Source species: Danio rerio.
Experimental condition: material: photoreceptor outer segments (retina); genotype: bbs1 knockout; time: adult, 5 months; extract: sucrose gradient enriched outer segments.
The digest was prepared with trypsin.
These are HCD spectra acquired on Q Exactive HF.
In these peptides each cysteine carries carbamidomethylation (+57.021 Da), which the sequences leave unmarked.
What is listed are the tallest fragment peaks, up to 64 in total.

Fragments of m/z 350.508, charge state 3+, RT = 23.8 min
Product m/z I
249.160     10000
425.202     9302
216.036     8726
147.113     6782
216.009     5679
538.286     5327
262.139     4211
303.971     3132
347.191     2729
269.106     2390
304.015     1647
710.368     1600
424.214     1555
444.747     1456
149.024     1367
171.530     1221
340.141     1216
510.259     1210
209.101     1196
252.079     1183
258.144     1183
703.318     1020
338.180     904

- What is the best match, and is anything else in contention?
  AMHVTYAEK 99%

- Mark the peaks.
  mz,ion
147.11,y1
258.14,y2-H2O
338.18,int. HVT
340.14,b3
347.19,y3
424.21,y7++
510.26,y4
703.32,b6
710.37,y6

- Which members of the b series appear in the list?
  b3 and b6.

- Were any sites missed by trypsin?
  Zero.

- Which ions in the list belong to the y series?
  y1, y3, y4, y6 and y7.